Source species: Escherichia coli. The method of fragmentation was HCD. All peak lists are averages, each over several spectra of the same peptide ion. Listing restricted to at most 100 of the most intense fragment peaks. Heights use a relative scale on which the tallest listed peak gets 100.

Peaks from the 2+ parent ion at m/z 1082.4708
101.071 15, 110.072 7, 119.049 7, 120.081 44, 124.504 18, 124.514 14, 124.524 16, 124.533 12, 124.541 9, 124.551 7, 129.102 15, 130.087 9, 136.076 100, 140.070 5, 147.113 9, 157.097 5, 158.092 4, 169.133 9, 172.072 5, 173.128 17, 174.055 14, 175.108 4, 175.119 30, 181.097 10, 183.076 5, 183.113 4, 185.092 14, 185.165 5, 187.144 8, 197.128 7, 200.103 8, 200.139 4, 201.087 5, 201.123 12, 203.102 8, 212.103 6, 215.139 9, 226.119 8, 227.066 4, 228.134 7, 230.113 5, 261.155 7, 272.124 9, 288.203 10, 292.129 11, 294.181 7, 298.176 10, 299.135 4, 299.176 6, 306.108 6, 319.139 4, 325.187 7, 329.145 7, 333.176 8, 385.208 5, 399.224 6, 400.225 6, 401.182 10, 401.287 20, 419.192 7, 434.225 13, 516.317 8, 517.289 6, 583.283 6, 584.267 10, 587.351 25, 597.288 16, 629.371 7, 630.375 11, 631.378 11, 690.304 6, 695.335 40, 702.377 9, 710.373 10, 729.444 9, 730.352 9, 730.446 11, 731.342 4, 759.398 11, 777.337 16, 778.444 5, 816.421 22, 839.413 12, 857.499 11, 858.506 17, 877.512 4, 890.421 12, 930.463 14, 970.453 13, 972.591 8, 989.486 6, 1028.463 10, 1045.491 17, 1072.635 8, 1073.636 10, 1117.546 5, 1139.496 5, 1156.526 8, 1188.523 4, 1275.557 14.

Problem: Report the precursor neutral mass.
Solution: First m/z − 1.00728, then × 2: 2162.927 Da.

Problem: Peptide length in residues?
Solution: It has 19 residues.

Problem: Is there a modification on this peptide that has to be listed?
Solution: Yes, it is modified: phosphorylation on Y8.

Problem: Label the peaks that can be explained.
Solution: 175.119 (y1 +R), 288.203 (y2 +L), 401.287 (y3 +L), 516.317 (y4 +D), 587.351 (y5 +A), 702.377 (y6 +D), 759.398 (y7 +G), 816.421 (y8 +G), 930.463 (y9 +N), 1045.491 (y10 +D), 230.113 (b2 +QT), 158.092 (y1-NH3), 1028.463 (y10-NH3), 1156.526 (y11-NH3), 212.103 (b2-H2O), 299.135 (b3-H2O), 583.283 (b6-H2O), 584.267 (b6-NH3), 730.352 (b7-H2O), 731.342 (b7-NH3), 101.071 (a1), 319.139 (int. NGF), 120.081 (Imm-F), 136.076 (Imm-Y)

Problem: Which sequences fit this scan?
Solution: QTSLNGFY[+79.9663]QDNGGDADLLR
Estimated confidence: very likely
Alternative assignments: none close

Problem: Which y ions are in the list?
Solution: y1, y2, y3, y4, y5, y6, y7, y8, y9 and y10.

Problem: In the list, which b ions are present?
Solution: b2.

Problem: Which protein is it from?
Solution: Cell division protein ZapD (zapD, P36680), residues 184 to 202.

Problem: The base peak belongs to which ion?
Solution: m/z 136.076 represents Imm-Y, namely the immonium ion of tyrosine.